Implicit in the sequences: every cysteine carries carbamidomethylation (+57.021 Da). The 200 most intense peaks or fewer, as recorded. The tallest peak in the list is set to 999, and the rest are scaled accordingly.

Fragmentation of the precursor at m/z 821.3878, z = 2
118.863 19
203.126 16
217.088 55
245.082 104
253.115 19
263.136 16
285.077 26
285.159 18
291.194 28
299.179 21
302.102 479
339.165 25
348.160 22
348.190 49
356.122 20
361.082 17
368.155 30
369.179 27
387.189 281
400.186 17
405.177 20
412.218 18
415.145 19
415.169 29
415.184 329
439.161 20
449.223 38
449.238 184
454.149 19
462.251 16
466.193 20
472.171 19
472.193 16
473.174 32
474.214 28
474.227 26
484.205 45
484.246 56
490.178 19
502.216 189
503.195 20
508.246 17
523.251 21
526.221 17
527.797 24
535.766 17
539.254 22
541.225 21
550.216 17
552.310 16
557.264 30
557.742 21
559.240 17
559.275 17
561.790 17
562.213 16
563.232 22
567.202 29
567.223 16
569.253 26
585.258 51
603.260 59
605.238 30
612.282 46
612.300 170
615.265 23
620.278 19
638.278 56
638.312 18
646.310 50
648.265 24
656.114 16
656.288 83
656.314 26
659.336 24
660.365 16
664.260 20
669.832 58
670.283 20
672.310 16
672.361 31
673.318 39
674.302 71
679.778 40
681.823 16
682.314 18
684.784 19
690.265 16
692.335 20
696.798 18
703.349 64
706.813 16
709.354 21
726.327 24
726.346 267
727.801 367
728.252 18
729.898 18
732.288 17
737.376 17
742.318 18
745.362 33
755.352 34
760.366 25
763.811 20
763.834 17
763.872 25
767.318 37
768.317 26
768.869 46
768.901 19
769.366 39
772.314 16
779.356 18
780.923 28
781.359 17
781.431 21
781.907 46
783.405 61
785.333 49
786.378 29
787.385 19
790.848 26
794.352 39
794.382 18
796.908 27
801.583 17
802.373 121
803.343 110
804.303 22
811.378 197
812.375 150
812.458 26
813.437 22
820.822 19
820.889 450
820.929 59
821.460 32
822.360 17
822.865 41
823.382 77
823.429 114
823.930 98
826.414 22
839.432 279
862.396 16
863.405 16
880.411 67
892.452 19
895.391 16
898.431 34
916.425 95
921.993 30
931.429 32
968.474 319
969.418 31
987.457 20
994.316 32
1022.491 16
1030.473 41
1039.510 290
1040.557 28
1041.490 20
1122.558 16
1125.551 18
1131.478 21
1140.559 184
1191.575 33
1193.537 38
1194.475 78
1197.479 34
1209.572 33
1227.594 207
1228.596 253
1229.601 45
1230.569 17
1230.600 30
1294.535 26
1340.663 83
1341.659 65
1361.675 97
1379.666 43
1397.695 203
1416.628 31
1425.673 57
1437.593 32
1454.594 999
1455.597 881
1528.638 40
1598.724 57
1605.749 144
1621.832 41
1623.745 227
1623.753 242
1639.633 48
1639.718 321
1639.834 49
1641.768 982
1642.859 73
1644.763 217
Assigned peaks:
348.190: y3 +SNK
449.238: y4 +T
612.300: y5 +Y
726.346: y6 +N
839.432: y7 +L
968.474: y8 +E
1039.510: y9 +A
1140.559: y10 +T
1227.594: y11 +S
1340.663: y12 +I
1397.695: y13 +G
763.872: y14++ +E
302.102: b3 +DEG
415.184: b4 +I
502.216: b5 +S
603.260: b6 +T
674.302: b7 +A
803.343: b8 +E
916.425: b9 +L
1030.473: b10 +N
1193.537: b11 +Y
1022.491: y9-NH3
1122.558: y10-H2O
1209.572: y11-H2O
755.352: y14-NH3++
484.205: b5-H2O
585.258: b6-H2O
656.288: b7-H2O
785.333: b8-H2O
387.189: a4
646.310: a7
1641.768: parent
466.193: int(NYTS)
1228.596: y11 isotope
1229.601: y11 2nd isotope
1230.600: y11 3rd isotope
1341.659: y12 isotope
Putative peptide: DEGISTAELNYTSNK, 0.99
Formula: C68H108N18O29 | Calculated monoisotopic mass: 1640.7530 Da | Error: +4.9 ppm | Matched intensity: 39% | Species: Plasmodium berghei | Observed mass: 1640.761 Da

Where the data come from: The protease here was trypsin. The data come from timsTOF Pro.